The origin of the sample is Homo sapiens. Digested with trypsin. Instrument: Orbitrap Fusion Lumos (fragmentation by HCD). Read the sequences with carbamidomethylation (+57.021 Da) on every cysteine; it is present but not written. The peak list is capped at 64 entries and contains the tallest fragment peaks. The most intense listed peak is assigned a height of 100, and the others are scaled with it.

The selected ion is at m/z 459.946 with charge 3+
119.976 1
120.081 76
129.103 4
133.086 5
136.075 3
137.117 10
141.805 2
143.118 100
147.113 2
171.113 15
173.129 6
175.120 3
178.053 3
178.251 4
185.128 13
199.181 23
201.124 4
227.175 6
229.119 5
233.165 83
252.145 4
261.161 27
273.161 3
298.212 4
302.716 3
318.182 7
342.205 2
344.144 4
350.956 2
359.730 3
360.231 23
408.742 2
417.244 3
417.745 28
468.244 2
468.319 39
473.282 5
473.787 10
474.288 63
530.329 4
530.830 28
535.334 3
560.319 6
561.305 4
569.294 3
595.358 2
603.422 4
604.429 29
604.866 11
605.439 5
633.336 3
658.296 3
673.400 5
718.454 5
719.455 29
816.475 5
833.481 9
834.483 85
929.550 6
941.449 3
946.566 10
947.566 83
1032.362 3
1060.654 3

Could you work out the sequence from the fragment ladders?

With a charge of 3+, the precursor at m/z 459.946 amounts to 1376.816 Da as a neutral molecule.

y fragments, read from the C-terminus, starting with one water and one proton (19.018):
y1 185.128: +166.110 = R(+10.01)
y2 298.212: +113.084 = L/I
y4 468.319: +170.107 = a gap that could be A + V, or G + L/I
y5 604.429: +136.110 = K(+8.01)
y6 719.455: +115.026 = D
y7 834.483: +115.028 = D
y8 947.566: +113.083 = L/I
y9 1060.654: +113.088 = L/I
The gap from the last y ion to the whole peptide (MH+) is 317.17, which corresponds to an open gap

b ladder, starting at 1.007 for a proton, read from the N-terminus:
b2 171.113: +170.106 = a gap that could be A + V, or G + L/I
b3 318.182: +147.069 = F

From these steps alone: <gap 170.106>FLLDDK(+8.01)<gap 170.107>LR(+10.01). Leu and Ile weigh the same, so both are written L.

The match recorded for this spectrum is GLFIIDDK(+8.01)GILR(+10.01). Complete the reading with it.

GL weighs 170.106, for the gap of 170.106.
GI weighs 170.106, for the gap of 170.107.
Calculated mass 1376.815 Da; observed 1376.816 Da.

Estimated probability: 99%
Peaks accounted for: y1 = 185.128, y2 = 298.212, y4 = 468.319, y5 = 604.429, y5^2 = 302.716, y6 = 719.455, y6^2 = 360.231, y7 = 834.483, y7^2 = 417.745, y8 = 947.566, y8^2 = 474.288, y9 = 1060.654, y9^2 = 530.830, b2 = 171.113, b3 = 318.182, y7-H2O = 816.475, y7-H2O^2 = 408.742, y8-H2O = 929.550, y10-H2O^2 = 595.358, a2 = 143.118, internal-II-CO = 199.181, internal-ID-CO = 201.124, internal-II = 227.175, internal-ID = 229.119, internal-LF-CO = 233.165, internal-DK(+8.01) = 252.145, internal-LF = 261.161, internal-IID = 342.205, internal-IDD = 344.144, imm F = 120.081